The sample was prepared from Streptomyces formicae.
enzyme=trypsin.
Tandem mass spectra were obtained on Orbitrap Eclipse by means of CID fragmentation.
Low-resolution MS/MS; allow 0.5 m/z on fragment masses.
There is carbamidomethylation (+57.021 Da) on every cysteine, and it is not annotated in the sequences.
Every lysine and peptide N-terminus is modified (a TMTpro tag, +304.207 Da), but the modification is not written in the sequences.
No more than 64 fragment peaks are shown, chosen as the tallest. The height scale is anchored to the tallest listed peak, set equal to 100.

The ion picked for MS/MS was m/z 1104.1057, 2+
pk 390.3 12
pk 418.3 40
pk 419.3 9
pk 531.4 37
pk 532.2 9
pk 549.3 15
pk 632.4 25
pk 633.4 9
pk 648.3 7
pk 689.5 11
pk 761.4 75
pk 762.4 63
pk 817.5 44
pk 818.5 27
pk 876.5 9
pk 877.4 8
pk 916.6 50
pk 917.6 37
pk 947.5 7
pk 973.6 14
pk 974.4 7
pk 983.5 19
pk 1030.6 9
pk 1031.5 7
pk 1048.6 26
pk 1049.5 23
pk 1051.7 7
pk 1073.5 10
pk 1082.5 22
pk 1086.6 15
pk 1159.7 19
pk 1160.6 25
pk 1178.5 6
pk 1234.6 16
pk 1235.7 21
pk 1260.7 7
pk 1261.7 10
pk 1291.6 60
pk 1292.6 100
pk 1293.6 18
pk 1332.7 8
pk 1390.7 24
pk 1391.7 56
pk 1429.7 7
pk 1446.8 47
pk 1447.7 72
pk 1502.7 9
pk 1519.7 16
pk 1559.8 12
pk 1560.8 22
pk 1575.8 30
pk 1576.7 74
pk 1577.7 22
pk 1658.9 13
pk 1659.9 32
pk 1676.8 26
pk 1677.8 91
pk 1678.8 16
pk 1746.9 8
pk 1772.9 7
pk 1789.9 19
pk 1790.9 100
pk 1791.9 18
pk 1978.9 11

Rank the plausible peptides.
LLTGQVGGETADLVSGMVR (99%)

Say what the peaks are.
390.3  a1
418.3  b1
419.3  b1+i
531.4  b2
549.3  y5
632.4  b3
633.4  b3+i
648.3  y6
689.5  b4
761.4  y7
817.5  b5
818.5  b5+i
876.5  y8
916.6  b6
917.6  b6+i
947.5  y9
973.6  b7
974.4  b7+i
1030.6  b8 or y10-18
1048.6  y10
1159.7  b9
1160.6  y11-17
1234.6  y12
1260.7  b10
1291.6  y13
1390.7  y14
1429.7  b12-17
1446.8  b12
1559.8  b13
1575.8  y16
1658.9  b14
1676.8  y17
1772.9  y18-17
1789.9  y18

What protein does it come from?
ATP synthase subunit delta (atpH, A0A291QG59), residues 70 to 88.

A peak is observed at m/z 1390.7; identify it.
It is y14 at m/z 1390.7: the last 14 residues (VGGETADLVSGMVR), charge 1+.

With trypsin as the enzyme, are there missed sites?
No missed cleavages.